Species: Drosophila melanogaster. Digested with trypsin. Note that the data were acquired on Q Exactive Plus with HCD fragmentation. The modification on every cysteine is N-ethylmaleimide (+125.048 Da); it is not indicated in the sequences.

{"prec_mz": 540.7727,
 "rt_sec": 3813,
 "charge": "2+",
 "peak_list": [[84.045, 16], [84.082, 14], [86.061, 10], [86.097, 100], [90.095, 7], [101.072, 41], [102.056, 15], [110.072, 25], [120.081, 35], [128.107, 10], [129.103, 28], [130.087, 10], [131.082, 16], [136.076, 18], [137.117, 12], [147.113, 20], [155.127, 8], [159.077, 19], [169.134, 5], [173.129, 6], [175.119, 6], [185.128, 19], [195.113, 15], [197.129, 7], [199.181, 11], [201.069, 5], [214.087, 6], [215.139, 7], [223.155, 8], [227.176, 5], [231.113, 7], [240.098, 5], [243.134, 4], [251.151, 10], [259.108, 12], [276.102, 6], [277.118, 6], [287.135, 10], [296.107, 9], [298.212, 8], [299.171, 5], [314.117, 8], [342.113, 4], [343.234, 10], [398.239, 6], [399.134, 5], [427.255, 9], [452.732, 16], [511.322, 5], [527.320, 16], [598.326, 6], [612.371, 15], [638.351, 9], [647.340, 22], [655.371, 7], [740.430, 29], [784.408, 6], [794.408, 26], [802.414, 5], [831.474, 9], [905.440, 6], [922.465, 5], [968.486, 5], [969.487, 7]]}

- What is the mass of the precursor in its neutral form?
  1079.531 Da; that is (m/z − 1.00728) times 2.

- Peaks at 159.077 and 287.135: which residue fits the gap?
  The gap amounts to 128.058; the matching residue is glutamine (Q) at residue mass 128.059.

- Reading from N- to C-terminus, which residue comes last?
  Arginine [R].

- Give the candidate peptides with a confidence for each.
  #1 SAQFGYEIR[Label:13C(6)15N(4)] (prob. 99%)

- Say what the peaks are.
  imm. L/I = 86.097; imm. Q = 101.072; imm. F = 120.081; y6+ = 794.408; y5+ = 647.340; y1+ = 185.128; b2+ = 159.077; imm. Y = 136.076; y7-H2O++ = 452.732; imm. E-H2O = 84.045; a2+ = 131.082; imm. E = 102.056; b3+ = 287.135; y3+ = 427.255; y2+ = 298.212; y7-NH3+ = 905.440; y7+ = 922.465

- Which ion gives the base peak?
  The peak at m/z 86.097 is assigned to imm. L/I, which represents the immonium ion of leucine or isoleucine.

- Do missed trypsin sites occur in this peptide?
  No.

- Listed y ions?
  y1, y2, y3, y5, y6 and y7.

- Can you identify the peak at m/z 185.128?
  m/z: 185.128 | Ion: y1+ | Description: the last residue (R), charge 1+